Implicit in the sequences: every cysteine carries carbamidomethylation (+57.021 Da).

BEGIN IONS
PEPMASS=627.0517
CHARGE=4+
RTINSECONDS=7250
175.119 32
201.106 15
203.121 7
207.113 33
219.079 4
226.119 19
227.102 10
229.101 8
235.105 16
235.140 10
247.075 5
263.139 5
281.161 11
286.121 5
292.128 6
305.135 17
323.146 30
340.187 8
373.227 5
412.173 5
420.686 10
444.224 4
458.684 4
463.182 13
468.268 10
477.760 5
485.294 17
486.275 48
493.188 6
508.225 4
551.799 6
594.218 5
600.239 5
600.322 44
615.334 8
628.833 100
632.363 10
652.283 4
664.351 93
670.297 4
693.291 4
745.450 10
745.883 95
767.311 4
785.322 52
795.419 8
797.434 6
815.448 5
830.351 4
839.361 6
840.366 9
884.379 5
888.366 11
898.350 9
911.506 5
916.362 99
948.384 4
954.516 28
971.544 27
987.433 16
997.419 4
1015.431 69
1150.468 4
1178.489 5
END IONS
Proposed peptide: GQHPSYDMVYAGPMPEIFPGRR - 0.99
Modified residues: none; Chemical formula: C112H165N31O31S2; Calculated monoisotopic mass: 2504.1729 Da; Bond coverage: 14 of 21; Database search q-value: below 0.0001; Protein: Uncharacterized protein (LtaPh_2409100, A0A640KI98); Protein's organism: Leishmania tarentolae
Peak assignments: y1 (175.12) | internal PM-CO (201.11) | internal DM-CO (219.08) | internal AGP (226.12) | internal PE (227.10) | internal PM (229.10) | internal DM (247.08) | internal VY (263.14) | internal GPM (286.12) | internal YAG (292.13) | b3-H2O (305.14) | b3 (323.15) | internal PEI (340.19) | y6++ (373.23) | b8++ (458.68) | internal PSYD (463.18) | y4-NH3 (468.27) | y8-NH3++ (477.76) | y4 (485.29) | y8++ (486.28) | b9++ (508.23) | y9++ (551.80) | y10++ (600.32) | y5-NH3 (615.33) | y11++ (628.83) | y5 (632.36) | b6-H2O (652.28) | y12++ (664.35) | b6 (670.30) | internal PSYDMV (693.29) | y6 (745.45) | y13++ (745.88) | b7-H2O (767.31) | b7 (785.32) | y14++ (795.42) | a8 (888.37) | b8-H2O (898.35) | b8 (916.36) | y8-NH3 (954.52) | y8 (971.54) | a9 (987.43) | b9-H2O (997.42) | b9 (1015.43) | b10 (1178.49)

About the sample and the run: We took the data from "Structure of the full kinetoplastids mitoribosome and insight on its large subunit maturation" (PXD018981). Organisms in this study: Leishmania tarentolae and Trypanosoma cruzi cruzi. Enzymatic digestion was performed using trypsin. Instrument of acquisition: Q Exactive.